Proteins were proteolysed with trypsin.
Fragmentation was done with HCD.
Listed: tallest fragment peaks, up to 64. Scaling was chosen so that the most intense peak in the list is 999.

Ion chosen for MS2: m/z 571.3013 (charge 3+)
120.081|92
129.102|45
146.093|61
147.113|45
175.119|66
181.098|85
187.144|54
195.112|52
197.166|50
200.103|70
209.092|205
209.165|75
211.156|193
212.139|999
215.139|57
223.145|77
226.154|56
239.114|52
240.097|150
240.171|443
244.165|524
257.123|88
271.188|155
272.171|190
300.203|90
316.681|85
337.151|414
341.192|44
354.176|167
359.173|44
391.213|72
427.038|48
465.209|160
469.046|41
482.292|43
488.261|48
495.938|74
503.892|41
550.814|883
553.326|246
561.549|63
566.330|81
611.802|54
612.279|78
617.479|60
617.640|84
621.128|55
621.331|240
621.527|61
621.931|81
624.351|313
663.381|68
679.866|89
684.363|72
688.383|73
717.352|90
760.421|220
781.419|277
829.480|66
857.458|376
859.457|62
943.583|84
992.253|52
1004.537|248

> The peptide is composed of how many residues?
The peptide is 15 residues long.

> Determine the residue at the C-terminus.
Lysine [K].

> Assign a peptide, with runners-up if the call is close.
[Gln->pyro-Glu]-QPQQFPSRPPPPQPK - 99%

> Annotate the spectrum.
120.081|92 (Imm-F)
129.102|45 (y1-H2O)
146.093|61 (?)
147.113|45 (y1)
175.119|66 (?)
181.098|85 (a2)
187.144|54 (?)
195.112|52 (?)
197.166|50 (?)
200.103|70 (?)
209.092|205 (b2)
209.165|75 (?)
211.156|193 (?)
212.139|999 (?)
215.139|57 (?)
223.145|77 (?)
226.154|56 (y2-H2O)
239.114|52 (?)
240.097|150 (?)
240.171|443 (?)
244.165|524 (y2)
257.123|88 (?)
271.188|155 (?)
272.171|190 (?)
300.203|90 (?)
316.681|85 (?)
337.151|414 (b3)
341.192|44 (int(PSR))
354.176|167 (int(PQQ))
359.173|44 (?)
391.213|72 (?)
427.038|48 (?)
465.209|160 (b4)
469.046|41 (?)
482.292|43 (?)
488.261|48 (int(FPSR))
495.938|74 (?)
503.892|41 (?)
550.814|883 (y10++)
553.326|246 (?)
561.549|63 (?)
566.330|81 (y5)
611.802|54 (?)
612.279|78 (b5)
617.479|60 (?)
617.640|84 (?)
621.128|55 (?)
621.331|240 (?)
621.527|61 (?)
621.931|81 (?)
624.351|313 (y11++)
663.381|68 (y6)
679.866|89 (y12-NH3++)
684.363|72 (?)
688.383|73 (y12++)
717.352|90 (?)
760.421|220 (?)
781.419|277 (?)
829.480|66 (?)
857.458|376 (?)
859.457|62 (?)
943.583|84 (?)
992.253|52 (?)
1004.537|248 (?)

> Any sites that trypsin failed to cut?
Zero.

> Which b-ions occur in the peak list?
b2, b3, b4 and b5.

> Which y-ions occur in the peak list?
y1, y2, y5, y6, y10, y11 and y12.